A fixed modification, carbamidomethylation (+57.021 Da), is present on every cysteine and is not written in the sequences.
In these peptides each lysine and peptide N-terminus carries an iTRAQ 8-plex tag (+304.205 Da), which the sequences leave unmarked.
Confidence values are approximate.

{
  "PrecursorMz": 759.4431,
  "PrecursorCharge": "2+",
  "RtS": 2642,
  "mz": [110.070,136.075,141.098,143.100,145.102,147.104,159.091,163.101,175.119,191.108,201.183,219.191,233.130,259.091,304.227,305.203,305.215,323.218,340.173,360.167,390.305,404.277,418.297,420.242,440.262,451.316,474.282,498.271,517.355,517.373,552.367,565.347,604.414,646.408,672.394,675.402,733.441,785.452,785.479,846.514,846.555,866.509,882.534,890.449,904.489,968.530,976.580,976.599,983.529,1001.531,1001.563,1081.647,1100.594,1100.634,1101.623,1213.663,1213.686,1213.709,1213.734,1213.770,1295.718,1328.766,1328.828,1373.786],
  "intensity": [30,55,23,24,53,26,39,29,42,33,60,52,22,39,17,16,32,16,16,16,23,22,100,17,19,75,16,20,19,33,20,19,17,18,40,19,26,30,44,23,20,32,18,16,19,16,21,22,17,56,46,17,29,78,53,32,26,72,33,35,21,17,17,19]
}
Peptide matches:
1. IVSEIPTWIR (99%)
Modified residues: only the fixed ones; Elemental formula: C64[13C]7H116N17[15N]O18; Calculated monoisotopic mass: 1516.8920 Da; Error: -13.4 ppm; Matched intensity: 27%
Interpreted peaks: 159.091 is Imm-W, 175.119 is y1, 305.215 is whole tag, 390.305 is a1, 418.297 is b1, 474.282 is y3, 498.271 is int IPTW, 517.373 is b2, 672.394 is y5, 733.441 is b4, 785.479 is y6, 846.514 is b5, 983.529 is y8-H2O, 1001.531 is y8, 1100.594 is y9

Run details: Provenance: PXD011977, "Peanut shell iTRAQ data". Biological source: Arachis hypogaea. Sample conditions: run type: fraction series; material: shell; extract: high-pH reversed-phase peptide fraction; itraq channels: mixed treatment conditions. Protease: trypsin. Which instrument? TripleTOF 5600.